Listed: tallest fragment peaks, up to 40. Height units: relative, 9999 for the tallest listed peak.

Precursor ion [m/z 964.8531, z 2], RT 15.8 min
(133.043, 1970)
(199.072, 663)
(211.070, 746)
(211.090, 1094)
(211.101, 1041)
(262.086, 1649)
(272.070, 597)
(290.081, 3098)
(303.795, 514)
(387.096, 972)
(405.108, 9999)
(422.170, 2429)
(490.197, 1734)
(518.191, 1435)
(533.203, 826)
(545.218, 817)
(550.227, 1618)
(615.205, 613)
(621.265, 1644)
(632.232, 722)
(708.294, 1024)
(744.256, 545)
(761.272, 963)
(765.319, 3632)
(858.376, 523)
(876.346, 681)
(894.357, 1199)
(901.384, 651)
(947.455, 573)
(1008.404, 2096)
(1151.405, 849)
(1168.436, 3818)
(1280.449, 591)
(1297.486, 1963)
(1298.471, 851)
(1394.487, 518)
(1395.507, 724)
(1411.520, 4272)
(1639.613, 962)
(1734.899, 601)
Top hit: C[+57.0215]EDINEC[+57.0215]NEGSAQC[+57.0215]DK
P(correct): 90%
Precursor mass error: -3.4 ppm; Observed mass: 1927.692 Da; Order not fixed by the main ion series: C1-E2, C14-K16
Labelled peaks: 422.170 is y3 | 550.227 is y4 | 621.265 is y5 | 708.294 is y6 | 765.319 is y7 | 894.357 is y8 | 1008.404 is y9 | 1168.436 is y10 | 1297.486 is y11 | 1411.520 is y12 | 1639.613 is y14 | 290.081 is b2 | 405.108 is b3 | 518.191 is b4 | 632.232 is b5 | 761.272 is b6 | 533.203 is y4-NH3 | 876.346 is y8-H2O | 1151.405 is y10-NH3 | 1280.449 is y11-NH3 | 1394.487 is y12-NH3 | 272.070 is b2-H2O | 387.096 is b3-H2O | 615.205 is b5-NH3 | 744.256 is b6-NH3 | 133.043 is a1 | 262.086 is a2 | 490.197 is a4

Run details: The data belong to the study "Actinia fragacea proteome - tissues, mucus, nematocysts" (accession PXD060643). The sample analysed here came from Actinia fragacea. Proteome survey of the sea anemone Actinia fragacea, comparing the venomous nematocyst extract with four tissues (acrorhagi, tentacles, mesenteric filaments, column) and mucus secretion. Nematocysts were isolated from pooled tentacles of specimen batches, and tissues and mucus were dissected from three specimens, to catalogue toxins, antimicrobial peptides and other bioactive proteins. The sample: extract: SDT buffer protein extract, trypsin digest. Digestion was done with trypsin. Instrument: Q Exactive HF; fragmentation: HCD.